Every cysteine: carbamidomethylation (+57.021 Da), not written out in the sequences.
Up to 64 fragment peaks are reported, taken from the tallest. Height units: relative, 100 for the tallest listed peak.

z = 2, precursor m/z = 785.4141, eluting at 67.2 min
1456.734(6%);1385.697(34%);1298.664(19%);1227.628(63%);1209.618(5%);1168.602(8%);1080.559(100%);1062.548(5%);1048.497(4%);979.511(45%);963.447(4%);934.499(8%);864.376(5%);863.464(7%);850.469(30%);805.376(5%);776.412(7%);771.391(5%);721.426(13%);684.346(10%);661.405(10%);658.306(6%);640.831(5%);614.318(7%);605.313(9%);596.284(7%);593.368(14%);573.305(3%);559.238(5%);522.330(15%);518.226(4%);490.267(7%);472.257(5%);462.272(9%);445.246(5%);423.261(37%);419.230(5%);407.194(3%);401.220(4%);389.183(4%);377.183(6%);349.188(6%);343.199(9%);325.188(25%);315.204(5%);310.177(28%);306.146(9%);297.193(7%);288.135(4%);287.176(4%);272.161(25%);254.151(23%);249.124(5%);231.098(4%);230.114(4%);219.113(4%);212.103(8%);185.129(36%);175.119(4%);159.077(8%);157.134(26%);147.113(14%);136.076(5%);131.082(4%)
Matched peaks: 147.113 -> y1; 310.177 -> y2; 423.261 -> y3; 522.330 -> y4; 593.368 -> y5; 721.426 -> y6; 850.469 -> y7; 979.511 -> y8; 1080.559 -> y9; 1227.628 -> y10; 614.318 -> y10²⁺; 1298.664 -> y11; 1385.697 -> y12; 1456.734 -> y13; 185.129 -> b2; 272.161 -> b3; 343.199 -> b4; 490.267 -> b5; 1048.497 -> b10; 1062.548 -> y9-H2O; 1209.618 -> y10-H2O; 605.313 -> y10-H2O²⁺; 640.831 -> y11-H2O²⁺; 684.346 -> y12-H2O²⁺; 254.151 -> b3-H2O; 325.188 -> b4-H2O; 472.257 -> b5-H2O; 573.305 -> b6-H2O; 157.134 -> a2; 315.204 -> a4; 462.272 -> a5; 776.412 -> prec-H2O²⁺; 131.082 -> internal AS-CO; 159.077 -> internal AS; 212.103 -> internal ASA-H2O; 219.113 -> internal AF; 230.114 -> internal ASA; 231.098 -> internal TE; 249.124 -> internal FT; 288.135 -> internal SAF-H2O; 306.146 -> internal SAF; 377.183 -> internal ASAF; 407.194 -> internal SAFT; 136.076 -> Y immonium
Candidate: LASAFTEEQAVLYK (secure, 99%)
PTMs: none | Molecular formula: C72H112N16O23 | Precursor mass error: +3.2 ppm | Intensity explained: 86% | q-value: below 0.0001

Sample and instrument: The analysed material came from Cricetulus griseus. Experimental condition: strain: CHO-K1GS (non-antibody producing); material: cell pellet; medium: CD FortiCHO with 4 mM L-glutamine; treatment: cycloheximide before harvest; dose: 100 µg/ml for 5 min; time: 96 h (exponential phase). Protease: trypsin. Instrument: Orbitrap Eclipse; fragmentation: HCD.